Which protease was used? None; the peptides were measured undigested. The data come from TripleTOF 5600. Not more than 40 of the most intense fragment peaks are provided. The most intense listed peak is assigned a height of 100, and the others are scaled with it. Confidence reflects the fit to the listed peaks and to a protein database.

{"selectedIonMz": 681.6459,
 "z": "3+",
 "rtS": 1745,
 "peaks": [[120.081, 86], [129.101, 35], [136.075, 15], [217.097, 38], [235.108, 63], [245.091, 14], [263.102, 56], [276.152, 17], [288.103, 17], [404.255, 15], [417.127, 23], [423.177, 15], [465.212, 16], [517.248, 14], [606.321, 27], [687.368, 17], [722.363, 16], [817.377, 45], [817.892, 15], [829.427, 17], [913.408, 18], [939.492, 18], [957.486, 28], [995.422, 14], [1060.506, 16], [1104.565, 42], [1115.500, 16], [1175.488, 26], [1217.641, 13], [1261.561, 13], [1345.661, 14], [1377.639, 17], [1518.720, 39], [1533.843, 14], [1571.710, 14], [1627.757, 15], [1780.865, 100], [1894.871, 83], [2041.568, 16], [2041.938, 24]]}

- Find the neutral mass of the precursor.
  2041.916 Da, calculated as (m/z − 1.00728) × 3.

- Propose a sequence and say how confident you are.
  FDFDGDEIFHVDMAKKE (confidence 99%)

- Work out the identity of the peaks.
  276.152 -> y2, 404.255 -> y3, 606.321 -> y5, 957.486 -> y8, 1104.565 -> y9, 1217.641 -> y10, 1518.720 -> y13, 817.377 -> y14++, 1780.865 -> y15, 263.102 -> b2, 939.492 -> y8-H2O, 722.363 -> y12-H2O++, 245.091 -> b2-H2O, 235.108 -> a2, 417.127 -> internal DGDE, 120.081 -> imm F, 817.892 -> y14++ isotope

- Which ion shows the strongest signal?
  m/z 1780.865 is identified as y15, representing the last 15 residues (FDGDEIFHVDMAKKE), charge 1+.

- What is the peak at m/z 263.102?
  The ion b2 accounts for m/z 263.102: the first 2 residues (FD), charge 1+.